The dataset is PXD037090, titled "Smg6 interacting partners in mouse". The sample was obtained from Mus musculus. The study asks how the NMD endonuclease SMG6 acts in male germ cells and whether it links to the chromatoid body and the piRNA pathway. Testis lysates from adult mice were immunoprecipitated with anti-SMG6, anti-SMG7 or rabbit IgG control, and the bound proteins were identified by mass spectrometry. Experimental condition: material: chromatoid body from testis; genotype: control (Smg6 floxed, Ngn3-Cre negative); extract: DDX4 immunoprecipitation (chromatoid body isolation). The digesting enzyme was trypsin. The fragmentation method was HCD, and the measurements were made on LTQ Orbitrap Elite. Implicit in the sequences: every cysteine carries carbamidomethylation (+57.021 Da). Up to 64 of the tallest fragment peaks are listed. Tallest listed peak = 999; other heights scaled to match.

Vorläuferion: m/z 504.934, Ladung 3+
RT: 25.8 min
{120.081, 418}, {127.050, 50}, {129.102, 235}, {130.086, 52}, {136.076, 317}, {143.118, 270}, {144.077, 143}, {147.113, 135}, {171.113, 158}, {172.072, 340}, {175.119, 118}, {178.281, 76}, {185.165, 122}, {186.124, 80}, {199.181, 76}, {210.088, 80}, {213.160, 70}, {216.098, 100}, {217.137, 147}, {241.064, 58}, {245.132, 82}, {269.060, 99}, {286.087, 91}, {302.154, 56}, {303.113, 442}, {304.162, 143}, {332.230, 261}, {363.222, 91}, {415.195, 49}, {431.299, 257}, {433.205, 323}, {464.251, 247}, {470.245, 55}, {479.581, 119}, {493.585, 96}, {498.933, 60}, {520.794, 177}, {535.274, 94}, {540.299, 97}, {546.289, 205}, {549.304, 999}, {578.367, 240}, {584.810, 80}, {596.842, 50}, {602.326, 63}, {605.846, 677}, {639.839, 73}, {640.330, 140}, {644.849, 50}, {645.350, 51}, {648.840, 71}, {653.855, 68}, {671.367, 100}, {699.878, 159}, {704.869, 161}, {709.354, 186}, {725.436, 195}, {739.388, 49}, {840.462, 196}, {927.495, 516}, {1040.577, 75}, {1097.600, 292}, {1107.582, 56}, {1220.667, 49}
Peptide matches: {"NGMIGLSDFFVGKK": 0.99}
Chemical formula: C69H109N17O19S; Bonds covered: 12 of 13; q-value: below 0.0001; Source protein: Ropporin-1-like protein (Ropn1l, Q9EQ00); Protein's organism: Mus musculus; Precursor neutral mass: 1511.780 Da
Peak assignments:
120.081,imm F
129.102,y1-H2O
130.086,y1-NH3
143.118,int(IG-CO)
144.077,a2
147.113,y1
171.113,int(IG)
172.072,b2
186.124,int(GK)
217.137,int(MI-CO)
245.132,int(MI)
286.087,b3-NH3
302.154,int(GMI)
303.113,b3
332.230,y3
363.222,y6++
431.299,y4
464.251,y8++
498.933,prec-H2O+++
520.794,y9++
540.299,y10-H2O++
549.304,y10++
578.367,y5
596.842,y11-H2O++
605.846,y11++
671.367,y12++
699.878,y13++
725.436,y6
840.462,y7
927.495,y8
1040.577,y9
1097.600,y10